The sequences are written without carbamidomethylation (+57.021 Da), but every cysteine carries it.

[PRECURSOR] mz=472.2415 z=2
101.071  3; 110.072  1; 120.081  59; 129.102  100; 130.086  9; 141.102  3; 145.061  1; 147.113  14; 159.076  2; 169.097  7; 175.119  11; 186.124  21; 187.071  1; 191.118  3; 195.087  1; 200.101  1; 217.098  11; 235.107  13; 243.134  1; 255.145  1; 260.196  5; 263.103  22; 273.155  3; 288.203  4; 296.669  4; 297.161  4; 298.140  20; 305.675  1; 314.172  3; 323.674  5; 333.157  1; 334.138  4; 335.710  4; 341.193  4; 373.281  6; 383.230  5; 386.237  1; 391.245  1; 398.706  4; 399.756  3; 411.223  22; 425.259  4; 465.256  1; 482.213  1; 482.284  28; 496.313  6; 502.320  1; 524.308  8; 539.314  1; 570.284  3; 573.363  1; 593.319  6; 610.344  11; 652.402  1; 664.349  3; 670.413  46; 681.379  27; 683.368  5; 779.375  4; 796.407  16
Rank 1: FDAQGHLR
Match confidence: 99%
Modifications: none
Elemental formula: C41H62N14O12
Calculated monoisotopic mass: 942.4672 Da
Precursor error: +1.4 ppm
Bonds covered: 7 of 7
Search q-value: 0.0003
From protein: Phosphoenolpyruvate carboxykinase, cytosolic [GTP] (PCK1, P35558)
Residues: 317-324
Organism: Homo sapiens
Measured neutral mass: 942.468 Da
Residues whose order the peaks leave open: none
Labelled peaks:
101.071	imm Q
110.072	imm H
120.081	imm F
159.076	internal-DA-CO
175.119	y1
187.071	internal-DA
195.087	internal-GH
200.101	internal-AQ
235.107	a2
263.103	b2
288.203	y2
297.161	y5-NH3++
305.675	y5++
334.138	b3
341.193	y6++
398.706	y7++
425.259	y3
465.256	y4-NH3
482.284	y4
593.319	y5-NH3
610.344	y5
664.349	y6-NH3
681.379	y6
779.375	y7-NH3
796.407	y7
Likely co-fragmented peptide: SGKPAELLK [z=2] - b2 145.061, y1 147.113, y2 260.196, b3 273.155, y3 373.281, y4 502.320, b6 570.284, y5 573.363, y6 670.413, b7 683.368

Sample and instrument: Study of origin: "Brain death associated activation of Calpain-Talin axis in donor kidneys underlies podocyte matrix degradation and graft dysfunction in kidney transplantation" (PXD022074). The sample originates from Homo sapiens. Digestion of the proteins employed trypsin. The instrument in this experiment was Q Exactive HF.